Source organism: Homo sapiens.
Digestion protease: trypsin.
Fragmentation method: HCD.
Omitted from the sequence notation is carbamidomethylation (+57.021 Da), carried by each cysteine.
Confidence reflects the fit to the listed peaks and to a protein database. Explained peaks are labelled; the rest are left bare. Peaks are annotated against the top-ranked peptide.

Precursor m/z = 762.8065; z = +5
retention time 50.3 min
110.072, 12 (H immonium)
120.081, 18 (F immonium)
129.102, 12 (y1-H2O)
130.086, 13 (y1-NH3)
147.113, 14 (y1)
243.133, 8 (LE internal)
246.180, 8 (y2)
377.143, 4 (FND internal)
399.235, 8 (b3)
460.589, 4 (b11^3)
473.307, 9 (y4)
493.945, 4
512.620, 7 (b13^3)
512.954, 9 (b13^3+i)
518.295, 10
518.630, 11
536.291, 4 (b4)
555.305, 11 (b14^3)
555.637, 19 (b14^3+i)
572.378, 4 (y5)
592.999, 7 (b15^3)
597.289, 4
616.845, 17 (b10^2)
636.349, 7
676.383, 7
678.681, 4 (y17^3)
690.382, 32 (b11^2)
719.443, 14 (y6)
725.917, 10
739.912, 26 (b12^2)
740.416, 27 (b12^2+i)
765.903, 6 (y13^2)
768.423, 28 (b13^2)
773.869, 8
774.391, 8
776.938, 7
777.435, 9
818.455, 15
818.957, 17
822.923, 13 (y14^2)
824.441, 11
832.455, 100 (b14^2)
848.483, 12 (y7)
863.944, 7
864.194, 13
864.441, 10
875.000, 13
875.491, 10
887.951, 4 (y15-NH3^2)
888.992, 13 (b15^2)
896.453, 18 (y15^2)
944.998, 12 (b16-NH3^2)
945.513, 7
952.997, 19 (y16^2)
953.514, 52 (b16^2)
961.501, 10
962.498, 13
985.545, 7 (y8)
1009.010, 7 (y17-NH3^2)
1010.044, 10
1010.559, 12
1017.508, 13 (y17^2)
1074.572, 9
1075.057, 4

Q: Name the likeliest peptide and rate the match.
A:
1) RLEHQGIRIEFVGQIELFNDKSNTHEFVNLVK | confident, 99%

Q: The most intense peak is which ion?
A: Ion: b14^2. m/z: 832.455. Corresponds to the first 14 residues (RLEHQGIRIEFVGQ), charge 2+.

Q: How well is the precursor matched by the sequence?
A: The theoretical m/z is 762.8075, which gives an error of -1.4 ppm.

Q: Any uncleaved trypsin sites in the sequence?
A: Yes; the enzyme missed 3, after R1, R8 and K21.

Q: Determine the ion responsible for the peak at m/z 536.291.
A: m/z 536.291 is labelled b4, which refers to the first 4 residues (RLEH), charge 1+.